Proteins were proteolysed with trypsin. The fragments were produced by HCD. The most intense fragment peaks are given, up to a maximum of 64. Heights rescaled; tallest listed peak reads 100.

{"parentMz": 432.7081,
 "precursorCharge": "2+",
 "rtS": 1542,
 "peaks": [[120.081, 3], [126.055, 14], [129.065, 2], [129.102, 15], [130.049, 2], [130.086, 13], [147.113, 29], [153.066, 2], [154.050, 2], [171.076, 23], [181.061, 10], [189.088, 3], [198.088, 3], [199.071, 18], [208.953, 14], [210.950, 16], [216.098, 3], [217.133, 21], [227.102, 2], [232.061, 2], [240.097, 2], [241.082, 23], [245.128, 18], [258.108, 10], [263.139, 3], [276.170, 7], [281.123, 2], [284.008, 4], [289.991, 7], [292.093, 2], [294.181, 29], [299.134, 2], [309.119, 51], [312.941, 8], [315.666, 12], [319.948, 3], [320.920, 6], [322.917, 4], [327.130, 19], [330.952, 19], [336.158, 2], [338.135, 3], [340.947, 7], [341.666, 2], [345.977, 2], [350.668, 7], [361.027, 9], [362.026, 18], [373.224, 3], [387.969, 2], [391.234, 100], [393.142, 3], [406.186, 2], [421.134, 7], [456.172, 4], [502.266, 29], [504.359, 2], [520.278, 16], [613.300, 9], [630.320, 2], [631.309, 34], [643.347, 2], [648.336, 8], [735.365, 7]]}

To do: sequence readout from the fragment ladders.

Charge 2+ and m/z 432.7081 put the neutral mass of the precursor at 863.402 Da.

y series (read from the C-terminus; start 19.018, water plus a proton):
y1 147.113: +128.095 = K
y2 294.181: +147.068 = F
y3 391.234: +97.053 = P
y4 520.278: +129.044 = E
y5 648.336: +128.058 = Q
y6 735.365: +87.029 = S
Beyond the last y ion, up to the whole peptide (MH+): 129.04 = E

For the matched peptide, ESQEPFK, the calculated mass is 863.402 Da.

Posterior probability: 99%
Peak labels:
391.234 → y3
631.309 → y5-NH3
502.266 → y4-H2O
147.113 → y1
294.181 → y2
217.133 → int(PF-CO)
327.130 → b3-H2O
199.071 → b2-H2O
245.128 → int(PF)
520.278 → y4
129.102 → y1-H2O
130.086 → y1-NH3
315.666 → y5-H2O++
258.108 → int(QE)
648.336 → y5
276.170 → y2-H2O
735.365 → y6
456.172 → b4-H2O
216.098 → int(SQ)
120.081 → immonium F
373.224 → y3-H2O
198.088 → int(SQ-H2O)
189.088 → a2
630.320 → y5-H2O
227.102 → int(EP)
240.097 → int(QE-H2O)